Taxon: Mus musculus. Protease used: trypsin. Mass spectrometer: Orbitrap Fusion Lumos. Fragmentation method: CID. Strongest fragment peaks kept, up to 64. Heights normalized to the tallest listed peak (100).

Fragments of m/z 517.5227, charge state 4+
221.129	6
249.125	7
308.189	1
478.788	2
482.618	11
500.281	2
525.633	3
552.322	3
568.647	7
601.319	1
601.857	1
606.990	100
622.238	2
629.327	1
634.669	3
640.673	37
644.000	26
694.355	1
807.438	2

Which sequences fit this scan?
FTDEESRVFLLDRGNIR
ID confidence: firm, 99%

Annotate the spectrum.
221.129 a2
249.125 b2
308.189 y5++
478.788 y8++
482.618 y12+++
525.633 y13+++
552.322 y9++
568.647 y14+++
601.857 y10++
606.990 y15+++
622.238 b5
640.673 y16+++

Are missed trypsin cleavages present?
The sequence shows 2: after R7 and R13.

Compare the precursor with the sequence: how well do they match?
Theoretical m/z = 517.5209, thus error = +3.5 ppm.

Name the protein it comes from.
Bcl-2-associated transcription factor 1 (Bclaf1, Q8K019), residues 338 to 354.